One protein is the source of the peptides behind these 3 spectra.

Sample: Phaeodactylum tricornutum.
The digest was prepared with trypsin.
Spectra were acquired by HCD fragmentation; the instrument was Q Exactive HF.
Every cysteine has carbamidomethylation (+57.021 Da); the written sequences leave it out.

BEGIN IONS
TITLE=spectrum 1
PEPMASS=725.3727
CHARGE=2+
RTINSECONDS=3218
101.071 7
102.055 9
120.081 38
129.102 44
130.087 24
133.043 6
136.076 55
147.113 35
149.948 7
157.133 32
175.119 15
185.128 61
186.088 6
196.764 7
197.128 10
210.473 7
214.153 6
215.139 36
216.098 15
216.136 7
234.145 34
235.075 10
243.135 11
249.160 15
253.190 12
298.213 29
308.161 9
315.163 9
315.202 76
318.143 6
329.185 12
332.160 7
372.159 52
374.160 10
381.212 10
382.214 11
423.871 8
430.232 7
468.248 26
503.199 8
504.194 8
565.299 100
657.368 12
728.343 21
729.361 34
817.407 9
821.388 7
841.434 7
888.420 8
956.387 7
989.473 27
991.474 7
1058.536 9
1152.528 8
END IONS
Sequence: LALYTACGGIDPAK [99%]
Marked peaks: 129.102 [y1-H2O], 130.087 [y1-NH3], 133.043 [imm. C(cam)], 136.076 [imm. Y], 147.113 [y1], 157.133 [a2], 185.128 [b2], 298.213 [b3], 315.202 [y3], 329.185 [y7++], 430.232 [y4], 657.368 [y7], 888.420 [y9], 989.473 [y10], 1152.528 [y11]

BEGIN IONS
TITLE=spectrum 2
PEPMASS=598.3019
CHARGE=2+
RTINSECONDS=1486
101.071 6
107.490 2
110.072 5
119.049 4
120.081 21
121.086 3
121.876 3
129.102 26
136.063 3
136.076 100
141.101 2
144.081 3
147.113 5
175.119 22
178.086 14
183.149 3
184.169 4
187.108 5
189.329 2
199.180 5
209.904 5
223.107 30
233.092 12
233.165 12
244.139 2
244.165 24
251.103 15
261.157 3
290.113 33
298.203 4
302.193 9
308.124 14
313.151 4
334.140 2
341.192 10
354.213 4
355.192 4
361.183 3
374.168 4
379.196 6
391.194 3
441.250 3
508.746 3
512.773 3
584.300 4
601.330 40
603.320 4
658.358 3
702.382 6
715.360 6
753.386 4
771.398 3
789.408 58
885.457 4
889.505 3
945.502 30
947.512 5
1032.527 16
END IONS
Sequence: YSGVSTPISER [99%]
Marked peaks: 136.076 [imm. Y], 175.119 [y1], 187.108 [VS internal], 223.107 [a2], 233.092 [b2-H2O], 251.103 [b2], 290.113 [b3-H2O], 308.124 [b3], 374.168 [y3-NH3], 391.194 [y3], 584.300 [y5-NH3], 601.330 [y5], 702.382 [y6], 771.398 [y7-H2O], 789.408 [y7], 945.502 [y9], 1032.527 [y10]

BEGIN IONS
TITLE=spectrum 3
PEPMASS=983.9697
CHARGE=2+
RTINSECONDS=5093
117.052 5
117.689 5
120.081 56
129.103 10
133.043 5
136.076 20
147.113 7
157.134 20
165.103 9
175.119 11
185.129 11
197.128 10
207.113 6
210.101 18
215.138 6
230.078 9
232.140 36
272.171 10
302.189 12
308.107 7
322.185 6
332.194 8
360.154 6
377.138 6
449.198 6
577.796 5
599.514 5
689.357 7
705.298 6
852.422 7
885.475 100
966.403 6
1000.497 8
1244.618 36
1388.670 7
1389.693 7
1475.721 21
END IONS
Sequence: AIFCSGSPFDPVTLQDGR [99%]
Marked peaks: 120.081 [imm. F], 133.043 [imm. C(cam)], 157.134 [a2], 175.119 [y1], 185.129 [b2], 197.128 [PV internal], 215.138 [TL internal], 232.140 [y2], 308.107 [FC internal], 332.194 [b3], 360.154 [PFD internal], 689.357 [y6], 705.298 [b7-H2O], 885.475 [y8], 1000.497 [y9], 1244.618 [y11], 1388.670 [y13], 1475.721 [y14]

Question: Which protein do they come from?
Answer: Malic enzyme (PTTT1_LOCUS10536, A0A8J9T0Z8).

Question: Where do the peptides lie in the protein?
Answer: YSGVSTPISER (19-29), LALYTACGGIDPAK (169-182), AIFCSGSPFDPVTLQDGR (425-442).

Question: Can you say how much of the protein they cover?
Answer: covered=43; length=555 residues; coverage=8%